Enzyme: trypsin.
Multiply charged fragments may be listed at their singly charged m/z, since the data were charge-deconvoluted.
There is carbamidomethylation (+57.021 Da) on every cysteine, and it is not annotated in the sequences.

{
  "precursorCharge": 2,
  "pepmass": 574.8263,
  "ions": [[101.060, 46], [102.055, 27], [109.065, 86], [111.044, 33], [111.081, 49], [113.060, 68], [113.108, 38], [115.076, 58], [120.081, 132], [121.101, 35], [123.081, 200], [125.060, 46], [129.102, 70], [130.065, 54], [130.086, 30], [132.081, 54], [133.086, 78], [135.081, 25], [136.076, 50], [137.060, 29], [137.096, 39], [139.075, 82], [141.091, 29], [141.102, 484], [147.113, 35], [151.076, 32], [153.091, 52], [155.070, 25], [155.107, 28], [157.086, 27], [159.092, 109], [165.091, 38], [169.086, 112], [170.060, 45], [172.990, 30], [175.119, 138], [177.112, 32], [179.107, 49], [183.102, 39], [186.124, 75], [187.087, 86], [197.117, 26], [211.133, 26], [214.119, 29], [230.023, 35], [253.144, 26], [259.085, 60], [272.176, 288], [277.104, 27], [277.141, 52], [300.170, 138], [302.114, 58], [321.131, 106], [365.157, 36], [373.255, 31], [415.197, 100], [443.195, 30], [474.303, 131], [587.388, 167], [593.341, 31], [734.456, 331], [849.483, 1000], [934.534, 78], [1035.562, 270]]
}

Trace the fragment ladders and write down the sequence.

The precursor ion (m/z 574.8263, charge 2+) has a neutral mass of 1147.638 Da.

Beginning at water plus a proton (19.018), read the y ions from the C-terminus:
y1 175.119: +156.101 = R
y3 373.255: +198.136 = a gap consistent with V + V
y4 474.303: +101.048 = T
y5 587.388: +113.085 = L/I
y6 734.456: +147.068 = F
y7 849.483: +115.027 = D
y8 1035.562: +186.079 = W
MH+ exceeds the last y ion by 113.08, corresponding to L/I

b ions in order from the N-terminus, measured from a proton (1.007):
b2 300.170: +299.163 = a gap that fits L/I + W (order open)
b3 415.197: +115.027 = D

Putting the steps together: LWDFLT[198.136]R. This is not a full sequence. L is written for L/I.

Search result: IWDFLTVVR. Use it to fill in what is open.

The gap of 198.136 is VV, calculated 198.137.
Calculated mass 1147.639 Da; observed 1147.638 Da.

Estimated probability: 0.99
Fragment ions: 849.483 y7, 734.456 y6, 272.176 a2, 1035.562 y8, 587.388 y5, 300.170 b2, 175.119 y1, 120.081 immonium F, 474.303 y4, 159.092 immonium W, 415.197 b3, 302.114 WD internal, 373.255 y3